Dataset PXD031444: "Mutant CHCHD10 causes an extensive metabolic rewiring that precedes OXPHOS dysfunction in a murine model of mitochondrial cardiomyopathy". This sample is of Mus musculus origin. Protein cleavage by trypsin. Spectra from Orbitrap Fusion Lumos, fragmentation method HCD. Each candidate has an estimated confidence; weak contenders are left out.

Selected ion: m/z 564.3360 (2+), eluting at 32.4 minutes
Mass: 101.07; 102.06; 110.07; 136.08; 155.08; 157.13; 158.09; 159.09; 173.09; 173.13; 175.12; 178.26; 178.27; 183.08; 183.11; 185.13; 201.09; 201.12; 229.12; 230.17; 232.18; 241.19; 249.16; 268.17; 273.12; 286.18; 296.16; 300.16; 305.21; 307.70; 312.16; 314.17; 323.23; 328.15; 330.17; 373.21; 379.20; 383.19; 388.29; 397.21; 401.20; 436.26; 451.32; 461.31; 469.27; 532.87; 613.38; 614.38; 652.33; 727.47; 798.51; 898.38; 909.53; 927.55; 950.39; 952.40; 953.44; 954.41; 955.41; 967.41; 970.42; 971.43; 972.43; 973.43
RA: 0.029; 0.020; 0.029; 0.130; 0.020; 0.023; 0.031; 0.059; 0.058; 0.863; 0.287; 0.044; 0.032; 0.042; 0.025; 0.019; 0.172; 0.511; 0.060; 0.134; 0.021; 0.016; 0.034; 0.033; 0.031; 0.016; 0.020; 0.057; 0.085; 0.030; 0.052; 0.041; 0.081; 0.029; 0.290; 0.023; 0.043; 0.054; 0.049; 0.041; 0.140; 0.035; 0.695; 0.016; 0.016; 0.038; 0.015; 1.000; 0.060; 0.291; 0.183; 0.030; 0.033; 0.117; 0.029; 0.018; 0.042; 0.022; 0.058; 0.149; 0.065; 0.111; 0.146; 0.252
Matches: {"TVEALYK[TMTpro]": 0.98}
Elemental formula: C46[13C]7H87N9[15N]2O15; Precursor mass error: +1.4 ppm; Matched intensity: 70%; Cleavages seen: 5 of 6; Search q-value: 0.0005; Source protein: Solute carrier family 25 member 3 (Slc25a3, Q8VEM8); Residues the ladder does not order: T1-V2
Peaks accounted for: [(451.32, "y1"), (614.38, "y2"), (727.47, "y3"), (798.51, "y4"), (927.55, "y5"), (201.12, "b2"), (330.17, "b3"), (401.20, "b4"), (909.53, "y5-H2O"), (183.11, "b2-H2O"), (312.16, "b3-H2O"), (383.19, "b4-H2O"), (173.13, "a2"), (373.21, "a4"), (157.13, "int. AL-CO"), (173.09, "int. EA-CO"), (183.08, "int. EA-H2O"), (185.13, "int. AL"), (201.09, "int. EA"), (229.12, "int. VE"), (296.16, "int. EAL-H2O"), (300.16, "int. VEA"), (314.17, "int. EAL"), (102.06, "Imm-E"), (136.08, "Imm-Y"), (305.21, "tag ion")]